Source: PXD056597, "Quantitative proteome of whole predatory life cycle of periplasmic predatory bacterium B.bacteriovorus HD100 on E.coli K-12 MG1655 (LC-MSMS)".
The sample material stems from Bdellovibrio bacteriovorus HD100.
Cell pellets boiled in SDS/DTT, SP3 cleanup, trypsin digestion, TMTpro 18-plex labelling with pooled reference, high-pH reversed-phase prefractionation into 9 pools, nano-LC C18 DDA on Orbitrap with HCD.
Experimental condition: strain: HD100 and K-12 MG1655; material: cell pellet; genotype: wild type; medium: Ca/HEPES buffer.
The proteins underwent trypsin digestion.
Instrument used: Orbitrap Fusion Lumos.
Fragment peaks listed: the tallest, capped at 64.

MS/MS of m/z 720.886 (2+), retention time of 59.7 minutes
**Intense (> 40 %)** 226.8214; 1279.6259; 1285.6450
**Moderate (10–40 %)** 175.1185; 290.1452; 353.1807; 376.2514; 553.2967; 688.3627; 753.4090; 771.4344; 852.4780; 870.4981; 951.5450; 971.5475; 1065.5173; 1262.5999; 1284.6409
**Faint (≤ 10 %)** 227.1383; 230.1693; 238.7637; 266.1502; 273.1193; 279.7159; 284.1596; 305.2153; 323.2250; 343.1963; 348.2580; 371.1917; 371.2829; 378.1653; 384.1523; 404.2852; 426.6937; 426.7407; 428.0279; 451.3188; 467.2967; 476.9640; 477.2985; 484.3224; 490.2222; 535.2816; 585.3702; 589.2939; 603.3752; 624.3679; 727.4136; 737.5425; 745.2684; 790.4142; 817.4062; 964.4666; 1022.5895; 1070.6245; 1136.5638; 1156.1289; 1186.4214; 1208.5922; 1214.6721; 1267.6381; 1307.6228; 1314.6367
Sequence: (tmtpro)-ATFEVVAEDR
Est. probability: 0.99
Elemental formula: C57[13C]7H102N14[15N]2O21 | Monoisotopic mass: 1439.7581 Da | Intensity explained: 29% | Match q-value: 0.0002 | Residues the ladder does not order: none
Interpreted peaks: y(1) 175.1185 | y(2)-NH3 273.1193 | y(2) 290.1452 | whole tag 305.2153 | a(1) 348.2580 | b(1) 376.2514 | int TFE 378.1653 | b(2) 477.2985 | y(4) 490.2222 | y(5) 589.2939 | b(3) 624.3679 | y(6) 688.3627 | b(4) 753.4090 | y(7) 817.4062 | b(5) 852.4780 | b(6) 951.5450 | y(8) 964.4666 | b(7) 1022.5895 | y(9) 1065.5173